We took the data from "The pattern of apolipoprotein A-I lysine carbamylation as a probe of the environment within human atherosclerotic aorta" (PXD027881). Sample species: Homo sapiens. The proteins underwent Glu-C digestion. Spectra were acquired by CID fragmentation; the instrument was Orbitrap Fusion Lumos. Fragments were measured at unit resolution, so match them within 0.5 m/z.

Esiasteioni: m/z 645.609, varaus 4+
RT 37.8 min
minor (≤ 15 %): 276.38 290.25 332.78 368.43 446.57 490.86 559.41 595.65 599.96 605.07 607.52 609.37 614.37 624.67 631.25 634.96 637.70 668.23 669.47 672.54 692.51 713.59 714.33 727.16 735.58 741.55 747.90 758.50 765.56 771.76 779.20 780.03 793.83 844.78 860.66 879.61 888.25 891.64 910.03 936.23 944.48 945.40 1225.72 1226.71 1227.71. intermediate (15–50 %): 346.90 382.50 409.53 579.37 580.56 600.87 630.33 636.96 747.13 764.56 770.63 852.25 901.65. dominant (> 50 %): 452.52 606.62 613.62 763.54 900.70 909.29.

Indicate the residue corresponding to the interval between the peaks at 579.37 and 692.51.
Taking the difference yields 113.14, in agreement with leucine or isoleucine (L/I), residue mass 113.08.

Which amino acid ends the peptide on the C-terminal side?
The residue is glutamate (E).

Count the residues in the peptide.
22 residues in total.

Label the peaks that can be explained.
559.41  y5
672.54  y6
490.86  y12+++
779.20  y13++
909.29  y15++
606.62  y15+++
944.48  y16++
630.33  y16+++
713.59  y18+++
579.37  b5
290.25  b5++
692.51  b6
346.90  b6++
763.54  b7
382.50  b7++
613.62  b11++
409.53  b11+++
636.96  b16+++
452.52  y11+++ or b12+++
735.58  y12++ or a7
860.66  b8 or y14++
1225.72  y10 or b11
764.56  b7 iso1

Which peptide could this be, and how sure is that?
ALRTHLAPYSDELRQRLAARLE
P(correct): 0.99

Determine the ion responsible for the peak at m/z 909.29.
The peak at m/z 909.29 belongs to y15++, i.e. the last 15 residues (PYSDELRQRLAARLE), charge 2+.

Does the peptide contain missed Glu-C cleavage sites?
1 (after E12).

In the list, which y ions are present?
y5, y6, y12, y13, y15, y16 and y18.